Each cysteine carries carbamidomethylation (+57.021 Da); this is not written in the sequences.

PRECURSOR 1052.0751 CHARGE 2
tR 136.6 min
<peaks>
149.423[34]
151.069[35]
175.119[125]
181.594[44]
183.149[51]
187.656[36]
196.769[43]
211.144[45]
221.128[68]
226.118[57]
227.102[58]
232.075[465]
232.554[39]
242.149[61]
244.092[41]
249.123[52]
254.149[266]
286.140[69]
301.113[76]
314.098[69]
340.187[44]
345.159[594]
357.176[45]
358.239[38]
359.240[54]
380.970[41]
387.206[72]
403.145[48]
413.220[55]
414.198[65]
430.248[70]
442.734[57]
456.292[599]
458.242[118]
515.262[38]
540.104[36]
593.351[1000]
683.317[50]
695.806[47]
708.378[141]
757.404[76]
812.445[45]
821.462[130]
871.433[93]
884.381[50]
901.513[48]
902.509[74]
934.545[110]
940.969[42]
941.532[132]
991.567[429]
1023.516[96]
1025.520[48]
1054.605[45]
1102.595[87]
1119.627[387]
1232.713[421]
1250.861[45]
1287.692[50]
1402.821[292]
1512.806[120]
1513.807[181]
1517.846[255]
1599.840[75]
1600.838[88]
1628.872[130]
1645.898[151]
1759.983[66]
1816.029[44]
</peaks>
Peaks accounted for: [(593.351, "y5"), (456.292, "y4"), (345.159, "b3"), (232.075, "b2"), (991.567, "y9"), (1232.713, "y11"), (1119.627, "y10"), (1402.821, "y13"), (1517.846, "y14"), (1645.898, "y15"), (708.378, "y6"), (1628.872, "y15-NH3"), (821.462, "y7"), (175.119, "y1"), (458.242, "b4"), (934.545, "y8"), (871.433, "b8"), (1102.595, "y10-NH3"), (301.113, "int. QDG"), (387.206, "int. CLL"), (430.248, "a4"), (286.140, "int. DGL"), (414.198, "int. LQDG"), (242.149, "int. LQ"), (359.240, "y3"), (683.317, "b6-H2O"), (357.176, "int. LQD"), (244.092, "int. QD"), (515.262, "int. CLLQ")]
Candidates:
- ACLLQDGLLQGLLDHPALR (confidence 0.99)
Molecular formula: C92H155N27O27S | Theoretical neutral mass: 2102.1306 Da | Precursor error: +2.4 ppm | Cleavages seen: 15 of 18 | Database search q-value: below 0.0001 | Residues the ladder does not order: A1-C2, G7-L8, A17-L18

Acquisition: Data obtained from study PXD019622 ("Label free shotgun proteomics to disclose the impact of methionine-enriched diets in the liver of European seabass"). The sample originates from Dicentrarchus labrax. Conditions of this sample: material: liver; time: 85 days of feeding. The peptides result from digestion with trypsin. MS instrument: Q Exactive.